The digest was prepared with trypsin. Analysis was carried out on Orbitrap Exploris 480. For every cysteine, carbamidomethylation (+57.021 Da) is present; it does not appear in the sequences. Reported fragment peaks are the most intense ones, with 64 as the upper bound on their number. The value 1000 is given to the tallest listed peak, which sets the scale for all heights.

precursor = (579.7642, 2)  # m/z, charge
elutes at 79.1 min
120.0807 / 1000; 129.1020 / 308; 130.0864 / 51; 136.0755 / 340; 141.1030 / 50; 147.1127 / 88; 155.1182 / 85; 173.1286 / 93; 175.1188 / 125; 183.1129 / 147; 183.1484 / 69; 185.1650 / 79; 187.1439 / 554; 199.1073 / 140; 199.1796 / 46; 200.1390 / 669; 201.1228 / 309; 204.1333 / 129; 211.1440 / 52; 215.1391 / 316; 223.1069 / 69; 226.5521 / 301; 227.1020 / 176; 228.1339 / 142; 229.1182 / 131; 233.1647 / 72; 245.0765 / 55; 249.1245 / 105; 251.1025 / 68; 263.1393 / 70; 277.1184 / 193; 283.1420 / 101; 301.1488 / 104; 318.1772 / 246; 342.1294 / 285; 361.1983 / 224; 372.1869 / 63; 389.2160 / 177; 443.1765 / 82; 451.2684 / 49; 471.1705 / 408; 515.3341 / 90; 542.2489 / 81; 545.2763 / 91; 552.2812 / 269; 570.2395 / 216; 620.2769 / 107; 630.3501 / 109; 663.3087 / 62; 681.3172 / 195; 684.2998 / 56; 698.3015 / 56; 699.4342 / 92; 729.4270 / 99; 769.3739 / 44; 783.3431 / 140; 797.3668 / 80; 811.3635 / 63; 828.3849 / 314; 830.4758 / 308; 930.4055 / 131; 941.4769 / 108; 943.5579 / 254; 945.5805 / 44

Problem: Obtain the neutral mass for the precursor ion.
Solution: (m/z − 1.00728) × 2 = 1157.514 Da.

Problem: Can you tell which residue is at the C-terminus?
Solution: R (arginine).

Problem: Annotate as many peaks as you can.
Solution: imm(F) (120.0807); imm(Y) (136.0755); y1 (175.1188); a2 (201.1228); b2 (229.1182); y2 (361.1983); y5 (620.2769); y6 (783.3431); y7 (930.4055)

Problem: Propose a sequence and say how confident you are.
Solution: DLFYSGDWR
Probability correct: 99%
Another precursor seems to contribute: NLPEDEVIFEYANGK [z=3] - y1 (147.1127); y2 (204.1333); b2 (228.1339); y3 (318.1772); y4 (389.2160); y5 (552.2812); y6 (681.3172); b6 (698.3015); b7 (797.3668); y7 (828.3849); y8 (941.4769)